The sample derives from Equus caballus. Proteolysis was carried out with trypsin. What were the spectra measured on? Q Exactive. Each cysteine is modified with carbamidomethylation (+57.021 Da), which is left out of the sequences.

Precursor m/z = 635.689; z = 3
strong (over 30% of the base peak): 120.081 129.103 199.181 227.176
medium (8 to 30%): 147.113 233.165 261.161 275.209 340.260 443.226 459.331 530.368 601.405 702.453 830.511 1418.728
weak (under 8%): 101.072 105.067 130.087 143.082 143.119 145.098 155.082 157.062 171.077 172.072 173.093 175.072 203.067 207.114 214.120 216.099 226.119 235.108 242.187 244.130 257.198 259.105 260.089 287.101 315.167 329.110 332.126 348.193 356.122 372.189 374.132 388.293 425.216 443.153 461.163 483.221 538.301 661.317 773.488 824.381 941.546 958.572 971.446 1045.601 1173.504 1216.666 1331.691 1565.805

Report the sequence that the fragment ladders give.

Precursor m/z 635.689, charge 3+, neutral mass 1904.045 Da.

Starting from water plus a proton (19.018), the y series reads from the C-terminus:
y1 147.113: +128.095 = K
y2 275.209: +128.096 = K
y3 388.293: +113.084 = L/I
y4 459.331: +71.038 = A
y5 530.368: +71.037 = A
y6 601.405: +71.037 = A
y7 702.453: +101.048 = T
y8 773.488: +71.035 = A
y9 830.511: +57.023 = G
y10 958.572: +128.061 = Q
y11 1045.601: +87.029 = S
y13 1216.666: +171.065 = a mass that would fit G + N
y14 1331.691: +115.025 = D
y15 1418.728: +87.037 = S
y16 1565.805: +147.077 = F
Gap between the last y ion and the whole peptide (MH+): 339.25 = an unresolved gap

The b ions, taken from the N-terminus, build up from a proton (1.007):
b2 227.176: +226.169 = maybe L/I + L/I
b3 340.260: +113.084 = L/I

Reading, N- to C-terminus: [226.169 Da]LFSD[171.065 Da]SQGATAAALKK (unresolved stretches are given as masses). Each L may be isoleucine.

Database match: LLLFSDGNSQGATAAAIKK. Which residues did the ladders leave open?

LL weighs 226.168, for the gap of 226.169.
GN weighs 171.064, for the gap of 171.065.
The whole peptide comes to 1904.037 Da, against 1904.045 measured.

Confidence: 99%
Annotated peaks:
y1: 147.113
y2: 275.209
y3: 388.293
y4: 459.331
y5: 530.368
y6: 601.405
y7: 702.453
y8: 773.488
y9: 830.511
y10: 958.572
y11: 1045.601
y13: 1216.666
y14: 1331.691
y15: 1418.728
y16: 1565.805
b2: 227.176
b3: 340.260
y1-H2O: 129.103
y1-NH3: 130.087
y2-H2O: 257.198
y10-NH3: 941.546
a2: 199.181
int. AA: 143.082
int. AT-CO: 145.098
int. AT-H2O: 155.082
int. GN: 172.072
int. AT: 173.093
int. SD-CO: 175.072
int. SD: 203.067
int. FS-CO: 207.114
int. AAA: 214.120
int. SQ: 216.099
int. ATA-H2O: 226.119
int. LF-CO: 233.165
int. FS: 235.108
int. IK: 242.187
int. ATA: 244.130
int. GNS: 259.105
int. SDG: 260.089
int. LF: 261.161
int. DGN: 287.101
int. ATAA: 315.167
int. LFS: 348.193
int. SDGN: 374.132
imm Q: 101.072
imm F: 120.081